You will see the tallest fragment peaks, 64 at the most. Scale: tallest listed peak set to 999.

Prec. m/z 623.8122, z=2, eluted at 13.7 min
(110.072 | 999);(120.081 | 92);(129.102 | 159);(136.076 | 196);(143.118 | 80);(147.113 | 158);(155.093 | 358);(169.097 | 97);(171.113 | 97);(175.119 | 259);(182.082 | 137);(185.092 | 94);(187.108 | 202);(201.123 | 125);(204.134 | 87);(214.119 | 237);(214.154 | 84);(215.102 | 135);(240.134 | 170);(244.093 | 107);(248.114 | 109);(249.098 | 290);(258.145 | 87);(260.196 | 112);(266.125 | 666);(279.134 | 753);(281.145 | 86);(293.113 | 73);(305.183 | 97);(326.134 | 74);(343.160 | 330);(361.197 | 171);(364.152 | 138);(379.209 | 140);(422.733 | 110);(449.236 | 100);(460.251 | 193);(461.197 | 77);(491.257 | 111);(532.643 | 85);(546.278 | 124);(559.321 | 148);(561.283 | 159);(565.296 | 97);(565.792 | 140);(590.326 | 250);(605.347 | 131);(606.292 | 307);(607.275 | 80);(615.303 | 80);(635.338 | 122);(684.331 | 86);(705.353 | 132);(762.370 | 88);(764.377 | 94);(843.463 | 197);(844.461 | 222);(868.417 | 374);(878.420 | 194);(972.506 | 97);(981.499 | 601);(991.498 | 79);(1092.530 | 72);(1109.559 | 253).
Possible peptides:
#1 HQIYDVTQSR (99%)
Modified residues: none
Elemental formula: C53H83N17O18
Calculated monoisotopic mass: 1245.6102 Da
Mass error: -0.3 ppm
Matched intensity: 45%
Bonds covered: 7 of 9
Neutral mass: 1245.610 Da
Order not shown by the fragments: T7-S9
Annotation:
- 175.12: y1
- 491.26: y4
- 590.33: y5
- 705.35: y6
- 868.42: y7
- 981.50: y8
- 1109.56: y9
- 266.13: b2
- 379.21: b3
- 1092.53: y9-NH3
- 546.28: y9-H2O(2+)
- 248.11: b2-H2O
- 249.10: b2-NH3
- 361.20: b3-H2O
- 615.30: precursor-NH3(2+)
- 187.11: internal-DV-CO
- 201.12: internal-VT
- 215.10: internal-DV
- 110.07: imm H
- 136.08: imm Y

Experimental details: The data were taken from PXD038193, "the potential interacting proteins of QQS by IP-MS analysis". Derived from Arabidopsis thaliana. Experimental condition: material: anthers; time: flower stage 12-15; genotype: wild type; extract: anti-FLAG immunoprecipitation. The protease used was trypsin. Fragmentation: HCD; instrument: LTQ.